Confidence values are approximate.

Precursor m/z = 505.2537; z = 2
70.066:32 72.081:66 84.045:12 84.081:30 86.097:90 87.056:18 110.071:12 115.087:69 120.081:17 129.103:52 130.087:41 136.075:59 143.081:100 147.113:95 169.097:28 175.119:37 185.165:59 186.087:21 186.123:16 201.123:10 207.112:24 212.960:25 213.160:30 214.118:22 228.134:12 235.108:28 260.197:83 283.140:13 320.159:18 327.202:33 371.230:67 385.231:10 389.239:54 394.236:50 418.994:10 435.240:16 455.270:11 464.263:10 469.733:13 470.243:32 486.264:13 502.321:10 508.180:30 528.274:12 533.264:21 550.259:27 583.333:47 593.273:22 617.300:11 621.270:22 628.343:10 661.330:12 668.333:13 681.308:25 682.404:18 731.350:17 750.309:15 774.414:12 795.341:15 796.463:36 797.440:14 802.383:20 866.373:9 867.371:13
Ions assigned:
147.113 → y1 +K
260.197 → y2 +L
389.239 → y3 +E
502.321 → y4 +L
394.236 → y6^2 +RE
469.733 → y7^2 +C(triox)
508.180 → b4
621.270 → b5 +L
750.309 → b6 +E
129.103 → y1-H2O
130.087 → y1-NH3
371.230 → y3-H2O
385.231 → y6-H2O^2
593.273 → a5
528.274 → int(RELE)
84.045 → imm E-H2O
84.081 → imm K-NH3
86.097 → imm L/I
Top hit: AC(triox)RELELK
Estimated confidence: high
Modifications: trioxidation on C2 | Precursor error: +1.8 ppm | Cleavages seen: 6 of 7 | Residues whose order the peaks leave open: R3-E4

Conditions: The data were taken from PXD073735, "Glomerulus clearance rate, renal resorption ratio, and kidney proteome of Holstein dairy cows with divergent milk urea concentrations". Organism: Bos taurus. Sample details: strain: German Holstein; material: kidney cortex and medulla; medium: total mixed ration, 15% crude protein. Proteolysis: trypsin. Instrument = Q Exactive HF.